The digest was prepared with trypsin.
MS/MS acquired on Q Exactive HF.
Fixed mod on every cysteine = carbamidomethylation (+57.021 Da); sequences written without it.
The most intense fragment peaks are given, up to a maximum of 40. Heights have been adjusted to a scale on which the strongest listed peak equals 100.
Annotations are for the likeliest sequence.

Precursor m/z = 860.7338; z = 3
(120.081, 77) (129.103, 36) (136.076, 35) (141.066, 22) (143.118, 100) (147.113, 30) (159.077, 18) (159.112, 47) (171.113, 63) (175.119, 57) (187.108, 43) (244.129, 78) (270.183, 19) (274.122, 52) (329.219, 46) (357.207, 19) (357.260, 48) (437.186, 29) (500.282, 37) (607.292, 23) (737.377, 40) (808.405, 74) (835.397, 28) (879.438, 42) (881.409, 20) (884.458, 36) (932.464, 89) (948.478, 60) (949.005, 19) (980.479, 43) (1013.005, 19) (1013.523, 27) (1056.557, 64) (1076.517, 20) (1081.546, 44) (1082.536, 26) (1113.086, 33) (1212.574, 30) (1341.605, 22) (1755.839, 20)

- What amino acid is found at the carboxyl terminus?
  Lysine, symbol K.

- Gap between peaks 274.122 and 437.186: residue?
  For a gap of 163.064, the match is tyrosine (Y), with residue mass 163.063.

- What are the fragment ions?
  internal-TAA at 244.129; imm. F at 120.081; y8 at 808.405; b2 at 274.122; y11 at 1081.546; y10 at 980.479; y9 at 879.438; y7 at 737.377; y1-H2O at 129.103; imm. Y at 136.076; y12 at 1212.574; y1 at 147.113; b3 at 437.186; b7 at 835.397; b5 at 607.292; y13 at 1341.605

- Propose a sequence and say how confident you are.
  {"LCYVALDFEQEMTTAASSSSLEK": "99%"}

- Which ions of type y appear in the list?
  y1, y7, y8, y9, y10, y11, y12 and y13.